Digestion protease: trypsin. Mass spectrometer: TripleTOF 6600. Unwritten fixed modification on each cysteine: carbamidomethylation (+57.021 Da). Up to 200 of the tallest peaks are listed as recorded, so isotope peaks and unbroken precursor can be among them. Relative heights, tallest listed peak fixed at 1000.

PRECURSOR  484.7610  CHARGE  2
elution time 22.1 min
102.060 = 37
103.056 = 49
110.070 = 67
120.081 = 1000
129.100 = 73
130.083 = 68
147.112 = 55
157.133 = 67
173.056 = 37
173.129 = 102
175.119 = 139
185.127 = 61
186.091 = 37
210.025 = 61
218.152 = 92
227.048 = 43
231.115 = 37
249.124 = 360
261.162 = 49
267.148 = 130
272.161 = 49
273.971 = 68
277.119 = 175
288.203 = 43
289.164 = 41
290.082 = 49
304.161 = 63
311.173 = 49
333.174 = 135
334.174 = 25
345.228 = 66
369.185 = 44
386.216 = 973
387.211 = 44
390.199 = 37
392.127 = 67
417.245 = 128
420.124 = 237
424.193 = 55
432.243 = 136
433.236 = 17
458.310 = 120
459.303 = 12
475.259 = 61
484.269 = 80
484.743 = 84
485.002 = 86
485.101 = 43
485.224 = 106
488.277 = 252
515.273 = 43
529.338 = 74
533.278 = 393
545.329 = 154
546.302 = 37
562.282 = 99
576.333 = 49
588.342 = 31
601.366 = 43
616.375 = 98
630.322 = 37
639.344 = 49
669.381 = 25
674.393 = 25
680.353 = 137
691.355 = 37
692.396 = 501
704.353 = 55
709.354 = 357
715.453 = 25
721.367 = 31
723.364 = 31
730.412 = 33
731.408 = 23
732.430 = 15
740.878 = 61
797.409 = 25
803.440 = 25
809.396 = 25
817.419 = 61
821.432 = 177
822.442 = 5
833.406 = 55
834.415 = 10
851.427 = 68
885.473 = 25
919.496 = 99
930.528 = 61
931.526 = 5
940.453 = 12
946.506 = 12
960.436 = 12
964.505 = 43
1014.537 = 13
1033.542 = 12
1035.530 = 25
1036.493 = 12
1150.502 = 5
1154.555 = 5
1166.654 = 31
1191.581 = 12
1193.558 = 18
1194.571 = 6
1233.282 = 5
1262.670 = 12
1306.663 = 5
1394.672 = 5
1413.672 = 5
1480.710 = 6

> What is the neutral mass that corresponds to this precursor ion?
Neutral mass: 967.507 Da; formula: (m/z − 1.00728) × 2.

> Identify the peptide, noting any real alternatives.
{"FEFLVDAK": "90%"}

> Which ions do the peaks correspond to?
imm. F 120.081
y1-18 129.100
y1 147.112
y2 218.152
a2 249.124
b2 277.119
y3 333.174
y3 iso1 334.174
int. EFL 390.199
b3 424.193
y4 432.243
y5 545.329
y6-18 674.393
y6 692.396
y7-18 803.440
y7 821.432
y7 iso1 822.442